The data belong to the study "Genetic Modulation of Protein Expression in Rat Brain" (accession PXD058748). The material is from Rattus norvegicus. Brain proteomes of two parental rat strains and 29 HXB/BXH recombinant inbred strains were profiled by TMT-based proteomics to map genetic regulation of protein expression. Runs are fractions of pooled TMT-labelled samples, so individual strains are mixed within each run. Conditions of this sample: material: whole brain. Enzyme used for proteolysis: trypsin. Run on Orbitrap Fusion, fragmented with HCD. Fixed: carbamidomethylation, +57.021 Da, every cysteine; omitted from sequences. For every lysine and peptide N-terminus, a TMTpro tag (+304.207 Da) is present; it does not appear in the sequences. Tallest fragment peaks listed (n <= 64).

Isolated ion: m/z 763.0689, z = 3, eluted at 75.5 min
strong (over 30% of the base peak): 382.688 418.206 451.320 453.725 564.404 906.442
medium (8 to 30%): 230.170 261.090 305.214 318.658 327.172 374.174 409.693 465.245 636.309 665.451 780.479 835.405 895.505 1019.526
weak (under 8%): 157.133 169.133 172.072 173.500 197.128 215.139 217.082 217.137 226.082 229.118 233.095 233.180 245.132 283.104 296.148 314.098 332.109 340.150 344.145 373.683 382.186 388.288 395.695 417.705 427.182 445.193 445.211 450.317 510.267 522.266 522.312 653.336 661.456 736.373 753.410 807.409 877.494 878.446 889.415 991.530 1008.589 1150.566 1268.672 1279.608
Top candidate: CGNQAAIMELDDTLK
Certainty: 99%
Elemental formula: C84[13C]14H165N21[15N]4O32S2
Calculated monoisotopic mass: 2286.1845 Da
Intensity explained: 58%
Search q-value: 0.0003
Measured neutral mass: 2286.185 Da
Residues the ladder does not order: Q4-A5
Interpreted peaks: 172.072 -> internal-GN, 197.128 -> internal-TL-18, 215.139 -> internal-TL, 217.082 -> internal-DT, 217.137 -> internal-IM-28, 229.118 -> internal-LD, 233.095 -> internal-ME-28, 245.132 -> internal-IM, 261.090 -> internal-ME, 305.214 -> intact tag, 314.098 -> internal-DDT-18, 332.109 -> internal-DDT, 344.145 -> internal-LDD, 374.174 -> internal-IME, 445.193 -> internal-LDDT, 445.211 -> internal-AIME, 451.320 -> y_1, 465.245 -> b_1, 522.266 -> b_2, 564.404 -> y_2, 636.309 -> b_3, 665.451 -> y_3, 753.410 -> y_11-18^2, 780.479 -> y_4, 807.409 -> a_5, 835.405 -> b_5, 877.494 -> y_5-18, 878.446 -> a_6, 889.415 -> b_6-17, 895.505 -> y_5, 906.442 -> b_6, 991.530 -> a_7, 1008.589 -> y_6, 1019.526 -> b_7, 1150.566 -> b_8, 1268.672 -> y_8, 1279.608 -> b_9